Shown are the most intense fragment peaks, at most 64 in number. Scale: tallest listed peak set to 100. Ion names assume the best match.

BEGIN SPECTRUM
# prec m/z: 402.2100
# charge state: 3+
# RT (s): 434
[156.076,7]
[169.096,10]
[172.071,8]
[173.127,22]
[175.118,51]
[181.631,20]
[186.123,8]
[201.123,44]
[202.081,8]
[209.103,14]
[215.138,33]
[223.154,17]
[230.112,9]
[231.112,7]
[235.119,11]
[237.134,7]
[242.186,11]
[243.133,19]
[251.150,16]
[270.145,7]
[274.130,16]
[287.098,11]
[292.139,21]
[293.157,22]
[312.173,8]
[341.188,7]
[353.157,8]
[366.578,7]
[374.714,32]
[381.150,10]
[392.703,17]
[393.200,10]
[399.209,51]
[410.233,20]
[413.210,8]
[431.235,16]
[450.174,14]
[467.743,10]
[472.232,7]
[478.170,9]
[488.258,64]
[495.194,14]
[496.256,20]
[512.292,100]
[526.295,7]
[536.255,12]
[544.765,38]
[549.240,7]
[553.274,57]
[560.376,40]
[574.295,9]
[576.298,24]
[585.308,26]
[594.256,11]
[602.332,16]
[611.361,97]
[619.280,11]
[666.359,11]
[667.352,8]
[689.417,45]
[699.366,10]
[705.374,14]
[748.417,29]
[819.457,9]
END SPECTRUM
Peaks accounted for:
- 175.118: y1 +R
- 312.173: y2 +H
- 399.209: y3 +S
- 512.292: y4 +I
- 611.361: y5 +V
- 748.417: y6 +H
- 374.714: y6^2
- 819.457: y7 +A
- 410.233: y7^2
- 467.743: y8^2 +D
- 496.256: y9^2 +G
- 553.274: y10^2 +N
- 594.256: b6
- 544.765: y10-NH3^2
- 186.123: a2
- 172.071: internal NG
- 173.127: internal IS-CO
- 201.123: internal IS
- 209.103: internal AH
- 237.134: internal HV
- 287.098: internal NGD
- 381.150: internal GDAH
Top candidate: VNGDAHVISHR
Chance of being right: 0.99
Competing matches: none found
Modified residues: none; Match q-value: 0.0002; Protein: Phosphatidylethanolamine N-methyltransferase (CHO2, P05374); Protein's organism: Saccharomyces cerevisiae; Observed mass: 1203.608 Da; Order taken from the database: none

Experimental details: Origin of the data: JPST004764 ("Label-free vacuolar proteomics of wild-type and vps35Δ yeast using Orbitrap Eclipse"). Origin (species): Saccharomyces cerevisiae. The sample: strain: BY4741; material: isolated vacuoles; genotype: wild type; time: stationary phase. Proteolytic enzyme: trypsin. Run on Orbitrap Eclipse, fragmented with HCD.